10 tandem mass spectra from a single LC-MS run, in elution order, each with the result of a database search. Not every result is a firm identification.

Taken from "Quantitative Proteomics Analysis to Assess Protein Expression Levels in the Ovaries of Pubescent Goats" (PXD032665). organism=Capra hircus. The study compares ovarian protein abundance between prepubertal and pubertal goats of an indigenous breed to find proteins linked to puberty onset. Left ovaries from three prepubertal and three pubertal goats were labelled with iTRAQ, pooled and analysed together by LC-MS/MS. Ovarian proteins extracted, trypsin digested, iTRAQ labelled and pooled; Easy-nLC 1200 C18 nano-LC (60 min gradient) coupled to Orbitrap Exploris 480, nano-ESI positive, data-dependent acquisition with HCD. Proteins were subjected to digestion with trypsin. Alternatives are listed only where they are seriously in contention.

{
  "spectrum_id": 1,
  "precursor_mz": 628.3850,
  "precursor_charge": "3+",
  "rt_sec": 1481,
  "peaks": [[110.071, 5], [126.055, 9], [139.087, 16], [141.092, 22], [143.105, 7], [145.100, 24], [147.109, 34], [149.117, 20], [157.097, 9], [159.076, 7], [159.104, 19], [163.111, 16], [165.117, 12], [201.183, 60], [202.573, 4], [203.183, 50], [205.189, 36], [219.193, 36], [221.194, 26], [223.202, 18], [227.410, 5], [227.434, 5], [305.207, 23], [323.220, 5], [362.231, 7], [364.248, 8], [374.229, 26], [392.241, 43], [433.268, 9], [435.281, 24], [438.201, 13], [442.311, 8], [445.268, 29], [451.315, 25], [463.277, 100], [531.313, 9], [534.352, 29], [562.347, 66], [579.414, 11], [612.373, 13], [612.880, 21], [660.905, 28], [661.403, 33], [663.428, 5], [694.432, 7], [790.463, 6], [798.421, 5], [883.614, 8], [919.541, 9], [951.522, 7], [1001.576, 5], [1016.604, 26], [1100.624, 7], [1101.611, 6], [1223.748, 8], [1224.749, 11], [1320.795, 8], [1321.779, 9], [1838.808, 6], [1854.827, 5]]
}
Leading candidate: (itraq8)-SAVPPGADK(itraq8)K(itraq8) at M+1, probability 99%
Modified residues: an iTRAQ 8-plex tag on the N-terminus, an iTRAQ 8-plex tag on K9 and an iTRAQ 8-plex tag on K10
Monoisotopic mass: 1881.1452 Da
Neutral mass: 1882.133 Da (M+1 peak)
Assigned peaks:
ion	m/z
a1	364.248
b1	392.241
a2	435.281
y2^2+	442.311
b2-H2O	445.268
y1	451.315
b2	463.277
a3	534.352
b3	562.347
y6^2+	612.373
y6^2+ isotope	612.880
y7^2+	660.905
y7^2+ isotope	661.403
y2	883.614
y6	1223.748
y6 isotope	1224.749
y7	1320.795

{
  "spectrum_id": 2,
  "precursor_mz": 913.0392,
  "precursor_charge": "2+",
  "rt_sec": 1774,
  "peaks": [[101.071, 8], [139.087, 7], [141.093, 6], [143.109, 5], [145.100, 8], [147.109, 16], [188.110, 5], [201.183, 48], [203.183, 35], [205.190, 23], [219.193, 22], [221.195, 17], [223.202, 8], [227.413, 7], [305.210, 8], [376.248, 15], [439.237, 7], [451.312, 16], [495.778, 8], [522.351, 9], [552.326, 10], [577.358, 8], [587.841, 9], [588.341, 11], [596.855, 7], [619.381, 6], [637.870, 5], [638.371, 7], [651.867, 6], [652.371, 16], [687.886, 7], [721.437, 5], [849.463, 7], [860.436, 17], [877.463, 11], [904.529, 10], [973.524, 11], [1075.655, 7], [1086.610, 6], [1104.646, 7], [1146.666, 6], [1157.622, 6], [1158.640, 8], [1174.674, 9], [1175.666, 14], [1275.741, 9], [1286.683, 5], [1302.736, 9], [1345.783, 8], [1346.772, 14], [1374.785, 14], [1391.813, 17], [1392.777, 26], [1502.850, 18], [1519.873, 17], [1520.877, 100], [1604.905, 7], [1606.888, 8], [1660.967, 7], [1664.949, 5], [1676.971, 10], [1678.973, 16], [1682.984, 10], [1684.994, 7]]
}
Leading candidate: (itraq8)-ASREEILAQAK(itraq8) at M+1, probability 99%
Modified residues: an iTRAQ 8-plex tag on the N-terminus and an iTRAQ 8-plex tag on K11
Monoisotopic mass: 1823.0726 Da
Neutral mass: 1824.064 Da (M+1 peak)
Assigned peaks:
ion	m/z
immonium Q	101.071
cleaved tag	305.210
b1	376.248
b5^2+	439.237
y1	451.312
b6^2+	495.778
y2	522.351
b7^2+	552.326
b8^2+	587.841
b8^2+ isotope	588.341
b3	619.381
b9^2+	651.867
b9^2+ isotope	652.371
y4	721.437
b5-NH3	860.436
b5	877.463
b6-NH3	973.524
b7-NH3	1086.610
b8	1174.674
b9	1302.736

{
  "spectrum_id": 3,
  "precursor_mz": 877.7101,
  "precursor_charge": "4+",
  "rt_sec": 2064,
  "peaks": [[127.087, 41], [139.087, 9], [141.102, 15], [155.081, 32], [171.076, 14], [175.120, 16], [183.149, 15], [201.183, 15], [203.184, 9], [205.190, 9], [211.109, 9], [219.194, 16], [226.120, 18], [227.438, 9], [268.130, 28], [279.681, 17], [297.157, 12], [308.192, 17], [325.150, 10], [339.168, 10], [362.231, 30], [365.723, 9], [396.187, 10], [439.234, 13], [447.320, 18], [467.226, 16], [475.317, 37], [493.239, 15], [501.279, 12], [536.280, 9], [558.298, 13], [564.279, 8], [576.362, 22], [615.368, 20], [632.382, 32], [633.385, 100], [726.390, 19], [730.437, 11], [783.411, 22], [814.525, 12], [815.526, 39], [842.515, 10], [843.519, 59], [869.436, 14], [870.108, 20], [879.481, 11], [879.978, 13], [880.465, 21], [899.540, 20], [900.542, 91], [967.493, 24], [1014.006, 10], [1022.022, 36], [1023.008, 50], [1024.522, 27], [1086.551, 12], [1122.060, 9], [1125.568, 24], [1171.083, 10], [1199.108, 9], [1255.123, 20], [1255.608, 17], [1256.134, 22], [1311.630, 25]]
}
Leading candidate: (itraq8)-GLTGPIGPP(ox)GP(ox)AGAP(ox)GDK(itraq8)GETGPSGPAGPTGAR, probability 45% / (itraq8)-GLTGPIGP(ox)P(ox)GPAGAP(ox)GDK(itraq8)GETGPSGPAGPTGAR, probability 10%
The site of the modification is ambiguous.
Neutral mass: 3506.811 Da
Assigned peaks for the leading candidate:
ion	m/z
internal GP-CO	127.087
internal GP	155.081
internal P(ox)G	171.076
y1	175.120
internal PP(ox)	211.109
internal GPA	226.120
internal GPP(ox)	268.130
internal GPP(ox)G	325.150
internal PSGP	339.168
b1	362.231
a2	447.320
internal PSGPAG	467.226
b2	475.317
y5	501.279
y6	558.298
b3	576.362
b4-H2O	615.368
b4	633.385
y8	726.390
b5	730.437
y9	783.411
a6	815.526
b6	843.519
y26^3+	870.108
b7	900.542
y11	967.493
y12	1024.522
y13	1125.568
y23^2+	1171.083
y25^2+	1256.134
y15	1311.630

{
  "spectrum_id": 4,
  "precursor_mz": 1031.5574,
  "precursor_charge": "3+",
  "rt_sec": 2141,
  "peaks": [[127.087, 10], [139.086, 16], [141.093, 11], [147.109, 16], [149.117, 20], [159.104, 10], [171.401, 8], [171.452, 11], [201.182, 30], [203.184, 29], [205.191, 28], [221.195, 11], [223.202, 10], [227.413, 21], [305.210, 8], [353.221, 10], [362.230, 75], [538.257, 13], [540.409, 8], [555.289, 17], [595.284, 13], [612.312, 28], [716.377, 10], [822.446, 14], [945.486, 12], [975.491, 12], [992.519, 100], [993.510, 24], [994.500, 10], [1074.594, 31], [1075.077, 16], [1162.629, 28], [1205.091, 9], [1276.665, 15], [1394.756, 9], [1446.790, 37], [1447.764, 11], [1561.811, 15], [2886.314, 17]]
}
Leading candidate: (itraq8)-GPP(ox)GSAGTPGK(itraq8)DGLNGLP(ox)GPIGPP(ox)GP(ox)R, probability 20% / (itraq8)-GPP(ox)GSAGTPGK(itraq8)DGLNGLP(ox)GPIGP(ox)P(ox)GPR, probability 20%
The site of the modification is ambiguous.
Neutral mass: 3091.650 Da
Assigned peaks for the leading candidate:
ion	m/z
b1	362.230
y5-NH3	538.257
y5	555.289
y6-NH3	595.284
y6	612.312
b5	716.377
y8	822.446
b8	945.486
y10-NH3	975.491
y10	992.519
y19^2+	1074.594
y12	1162.629
y13	1276.665
b25-NH3^2+	1394.756
y15	1446.790
y16	1561.811

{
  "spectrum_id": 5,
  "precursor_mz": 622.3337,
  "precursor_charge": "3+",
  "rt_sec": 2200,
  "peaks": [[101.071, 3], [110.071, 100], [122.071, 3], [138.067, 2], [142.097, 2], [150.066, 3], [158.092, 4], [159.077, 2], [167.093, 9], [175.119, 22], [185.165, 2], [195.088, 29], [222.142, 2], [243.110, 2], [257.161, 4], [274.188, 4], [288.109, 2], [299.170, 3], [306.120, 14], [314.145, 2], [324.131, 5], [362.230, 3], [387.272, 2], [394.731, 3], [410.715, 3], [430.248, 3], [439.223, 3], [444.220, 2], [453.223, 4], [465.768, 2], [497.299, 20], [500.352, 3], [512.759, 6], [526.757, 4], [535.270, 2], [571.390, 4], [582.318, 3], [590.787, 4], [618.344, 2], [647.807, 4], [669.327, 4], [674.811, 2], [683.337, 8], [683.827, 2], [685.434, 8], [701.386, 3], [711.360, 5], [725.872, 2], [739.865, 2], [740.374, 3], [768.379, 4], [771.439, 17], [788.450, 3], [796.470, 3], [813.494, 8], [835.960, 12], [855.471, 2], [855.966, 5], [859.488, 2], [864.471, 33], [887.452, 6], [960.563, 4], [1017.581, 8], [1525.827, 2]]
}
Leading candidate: (itraq8)-HGE(cam)YGFQNALIVR, probability 40% / (itraq8)-H(cam)GEYGFQNALIVR, probability 35%
The site of the modification is ambiguous.
Neutral mass: 1863.979 Da
Assigned peaks for the leading candidate:
ion	m/z
immonium Q	101.071
immonium H	110.071
y1-NH3	158.092
y1	175.119
internal QN	243.110
y2-NH3	257.161
y2	274.188
internal NAL	299.170
internal QNA	314.145
y3	387.272
b5-H2O^2+	444.220
b5^2+	453.223
y4	500.352
b6^2+	526.757
y5	571.390
y10-NH3^2+	582.318
b7^2+	590.787
b8^2+	647.807
b9-NH3^2+	674.811
b9^2+	683.337
y6	685.434
b10^2+	739.865
b10^2+ isotope	740.374
y7-NH3	796.470
y7	813.494
y8	960.563
y9	1017.581

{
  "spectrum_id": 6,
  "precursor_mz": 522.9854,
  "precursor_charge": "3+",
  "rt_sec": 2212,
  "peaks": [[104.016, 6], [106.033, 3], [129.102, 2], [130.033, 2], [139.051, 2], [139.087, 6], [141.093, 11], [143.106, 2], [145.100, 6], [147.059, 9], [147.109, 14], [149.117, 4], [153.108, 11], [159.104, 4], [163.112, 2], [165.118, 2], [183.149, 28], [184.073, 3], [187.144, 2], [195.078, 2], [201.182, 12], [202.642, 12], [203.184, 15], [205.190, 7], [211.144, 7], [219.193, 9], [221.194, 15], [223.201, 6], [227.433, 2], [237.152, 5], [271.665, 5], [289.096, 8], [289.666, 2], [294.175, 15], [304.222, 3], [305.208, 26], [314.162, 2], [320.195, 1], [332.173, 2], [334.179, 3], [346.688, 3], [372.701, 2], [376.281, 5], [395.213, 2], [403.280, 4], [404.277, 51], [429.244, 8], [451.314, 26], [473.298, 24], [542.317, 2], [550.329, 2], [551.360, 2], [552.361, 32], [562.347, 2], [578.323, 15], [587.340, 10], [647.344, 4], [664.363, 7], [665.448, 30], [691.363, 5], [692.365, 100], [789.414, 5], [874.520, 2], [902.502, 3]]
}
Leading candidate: (itraq8)-VC(pam)NPIITK(itraq8), probability 90%
Modified residues: an iTRAQ 8-plex tag on the N-terminus, propionamide on C2 and an iTRAQ 8-plex tag on K8
Monoisotopic mass: 1565.9425 Da
Neutral mass: 1565.934 Da
Assigned peaks:
ion	m/z
internal PI-CO	183.149
internal PI	211.144
internal C(pam)N	289.096
cleaved tag	305.208
a1	376.281
b1	404.277
y1	451.314
a2	550.329
y2	552.361
b2	578.323
a3	664.363
y3	665.448
b3	692.365
b4	789.414
b5	902.502

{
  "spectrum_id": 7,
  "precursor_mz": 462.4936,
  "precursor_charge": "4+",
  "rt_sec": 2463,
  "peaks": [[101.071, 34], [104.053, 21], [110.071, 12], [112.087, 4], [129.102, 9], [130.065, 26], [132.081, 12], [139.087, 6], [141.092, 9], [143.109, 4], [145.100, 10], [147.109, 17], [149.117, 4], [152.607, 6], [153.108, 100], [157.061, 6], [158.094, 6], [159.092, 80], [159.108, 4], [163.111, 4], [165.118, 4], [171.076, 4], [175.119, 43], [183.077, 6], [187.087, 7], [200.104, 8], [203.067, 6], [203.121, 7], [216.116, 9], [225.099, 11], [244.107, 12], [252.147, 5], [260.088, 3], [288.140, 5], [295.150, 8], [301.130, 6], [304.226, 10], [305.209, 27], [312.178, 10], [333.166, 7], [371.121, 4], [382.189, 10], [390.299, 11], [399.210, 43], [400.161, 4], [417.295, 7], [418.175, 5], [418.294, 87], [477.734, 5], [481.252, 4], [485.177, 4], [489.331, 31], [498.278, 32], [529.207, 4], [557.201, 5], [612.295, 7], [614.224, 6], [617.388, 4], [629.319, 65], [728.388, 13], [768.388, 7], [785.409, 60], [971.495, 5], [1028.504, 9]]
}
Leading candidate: (itraq8)-LAQSN(deam)GWGVMVSHR, probability 80% / (itraq8)-LAQSNGWGVMVSHR at M+1, probability 10%
A deamidated peptide is hard to tell from a heavier isotope of the unmodified one.
Neutral mass: 1845.945 Da
Assigned peaks for the leading candidate:
ion	m/z
immonium Q	101.071
immonium M	104.053
immonium H	110.071
immonium R-NH3	112.087
y1-NH3	158.094
immonium W	159.092
y1	175.119
internal AQ	200.104
internal SN(deam)	203.067
internal SH	225.099
internal GW	244.107
internal SN(deam)G	260.088
internal GVM	288.140
y2-NH3	295.150
internal GWG	301.130
y2	312.178
a1	390.299
y3	399.210
b1	418.294
y8-NH3^2+	477.734
y4-NH3	481.252
b2	489.331
y4	498.278
y5-NH3	612.295
b3	617.388
y5	629.319
y6	728.388
y7-NH3	768.388
y7	785.409
y8	971.495
y9	1028.504

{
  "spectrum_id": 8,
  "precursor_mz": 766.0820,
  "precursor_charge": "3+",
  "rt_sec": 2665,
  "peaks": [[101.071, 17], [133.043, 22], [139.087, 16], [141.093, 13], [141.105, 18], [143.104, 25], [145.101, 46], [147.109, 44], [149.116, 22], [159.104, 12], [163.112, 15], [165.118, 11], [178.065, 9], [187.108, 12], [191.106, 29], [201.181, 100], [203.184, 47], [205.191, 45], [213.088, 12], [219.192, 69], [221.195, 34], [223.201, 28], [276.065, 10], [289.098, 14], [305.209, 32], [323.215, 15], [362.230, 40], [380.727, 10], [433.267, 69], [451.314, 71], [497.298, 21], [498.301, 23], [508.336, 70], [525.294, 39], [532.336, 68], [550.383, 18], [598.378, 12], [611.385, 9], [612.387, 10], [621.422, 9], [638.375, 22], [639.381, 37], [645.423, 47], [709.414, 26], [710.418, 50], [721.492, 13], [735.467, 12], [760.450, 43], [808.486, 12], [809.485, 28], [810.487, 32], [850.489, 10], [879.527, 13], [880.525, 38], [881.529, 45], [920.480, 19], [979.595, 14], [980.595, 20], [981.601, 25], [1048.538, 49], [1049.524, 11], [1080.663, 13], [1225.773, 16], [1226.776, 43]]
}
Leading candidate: (itraq8)-QVIDC(cam)QLADVN(deam)NIGK(itraq8), probability 85%
Modified residues: an iTRAQ 8-plex tag on the N-terminus, carbamidomethylation on C5, deamidation on N11 and an iTRAQ 8-plex tag on K15
Monoisotopic mass: 2295.2354 Da
Neutral mass: 2295.224 Da
Assigned peaks:
ion	m/z
immonium Q	101.071
immonium C(cam)	133.043
b1	433.267
y1	451.314
y2	508.336
b2	532.336
y3	621.422
b3	645.423
y4	735.467
b4	760.450
y5	850.489
b5	920.480
b6	1048.538

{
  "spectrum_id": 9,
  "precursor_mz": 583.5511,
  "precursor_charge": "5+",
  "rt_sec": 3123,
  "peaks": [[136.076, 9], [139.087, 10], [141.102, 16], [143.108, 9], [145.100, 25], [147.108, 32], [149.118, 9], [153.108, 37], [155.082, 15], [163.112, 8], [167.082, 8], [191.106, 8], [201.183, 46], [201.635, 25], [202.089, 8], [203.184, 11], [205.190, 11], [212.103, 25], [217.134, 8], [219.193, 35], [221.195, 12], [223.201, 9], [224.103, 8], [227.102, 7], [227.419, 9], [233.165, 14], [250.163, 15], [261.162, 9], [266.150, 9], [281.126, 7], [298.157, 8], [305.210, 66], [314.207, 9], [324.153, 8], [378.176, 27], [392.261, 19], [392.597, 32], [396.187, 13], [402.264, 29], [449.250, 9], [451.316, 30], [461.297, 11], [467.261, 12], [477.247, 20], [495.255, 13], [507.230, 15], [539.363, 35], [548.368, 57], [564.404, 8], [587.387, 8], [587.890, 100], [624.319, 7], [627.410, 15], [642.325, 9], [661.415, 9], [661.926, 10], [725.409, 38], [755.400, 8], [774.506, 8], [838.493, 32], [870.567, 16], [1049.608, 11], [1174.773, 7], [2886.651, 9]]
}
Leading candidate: (itraq8)-PPPELPGGPSVFIFPPK(itraq8)PK(itraq8), probability 99%
Modified residues: an iTRAQ 8-plex tag on the N-terminus, an iTRAQ 8-plex tag on K17 and an iTRAQ 8-plex tag on K19
Monoisotopic mass: 2912.7296 Da
Neutral mass: 2912.719 Da
Assigned peaks:
ion	m/z
internal PGG	212.103
cleaved tag	305.210
internal PPE	324.153
y5^3+	392.261
internal PGGPS	396.187
b1	402.264
y1	451.316
internal PGGPSV	495.255
y4^2+	539.363
y2	548.368
y5^2+	587.890
internal PPK(itraq8)	627.410
b4	725.409
b5	838.493
y5	1174.773

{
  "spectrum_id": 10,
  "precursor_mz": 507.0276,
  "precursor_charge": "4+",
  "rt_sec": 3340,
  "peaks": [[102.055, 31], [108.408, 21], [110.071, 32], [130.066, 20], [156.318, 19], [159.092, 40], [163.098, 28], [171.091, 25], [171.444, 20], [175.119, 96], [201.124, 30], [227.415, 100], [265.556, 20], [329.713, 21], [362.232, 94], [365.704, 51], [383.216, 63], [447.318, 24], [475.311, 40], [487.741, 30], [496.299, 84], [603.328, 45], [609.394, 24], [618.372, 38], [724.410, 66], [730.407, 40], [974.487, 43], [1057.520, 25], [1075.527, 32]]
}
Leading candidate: (itraq8)-GLGT(-h2o)DEDTIIDIIAHR, probability 50% / (itraq8)-GLGTD(-h2o)EDTIIDIIAHR, probability 25% / (itraq8)-GLGTDED(-h2o)TIIDIIAHR, probability 5%
The site of the modification is ambiguous.
Neutral mass: 2024.081 Da
Assigned peaks for the leading candidate:
ion	m/z
immonium E	102.055
immonium H	110.071
y1	175.119
b1	362.232
y3	383.216
a2	447.318
b2	475.311
y4	496.299
y5	609.394
y6	724.410
b5	730.407
b7	974.487
b8-H2O	1057.520
b8	1075.527